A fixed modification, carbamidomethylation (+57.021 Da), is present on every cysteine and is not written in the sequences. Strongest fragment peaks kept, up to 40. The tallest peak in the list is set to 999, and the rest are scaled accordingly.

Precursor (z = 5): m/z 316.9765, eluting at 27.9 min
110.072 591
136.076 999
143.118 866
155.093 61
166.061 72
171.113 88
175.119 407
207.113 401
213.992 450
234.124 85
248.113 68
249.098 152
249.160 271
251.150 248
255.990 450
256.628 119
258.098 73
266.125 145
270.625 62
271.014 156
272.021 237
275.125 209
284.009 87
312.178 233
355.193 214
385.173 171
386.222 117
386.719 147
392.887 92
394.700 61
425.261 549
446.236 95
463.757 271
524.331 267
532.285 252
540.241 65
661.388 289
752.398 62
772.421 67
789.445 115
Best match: GLAYIHHQHVLHR
Reliability: very high
Chemical formula: C72H109N25O16
Calculated mass: 1579.8484 Da
Precursor mass error: -1.4 ppm
Intensity explained: 64%
Backbone bonds with an ion: 10 of 12
Protein match: Cyclin-dependent kinase 15 (CDK15, Q96Q40)
Organism: Homo sapiens
Stretches of unproven order: G1-L2, A3-Y4
Assignments: 110.072 imm. H | 136.076 imm. Y | 143.118 a2 | 171.113 b2 | 175.119 y1 | 251.150 internal IH | 266.125 internal HQ | 275.125 internal HH | 312.178 y2 | 355.193 y8(3+) | 392.887 y9(3+) | 425.261 y3 | 463.757 y7(2+) | 524.331 y4 | 532.285 y8(2+) | 540.241 internal HHQH | 661.388 y5 | 772.421 y6-NH3 | 789.445 y6

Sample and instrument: Sample: Homo sapiens. The protease here was trypsin. The method of fragmentation was HCD.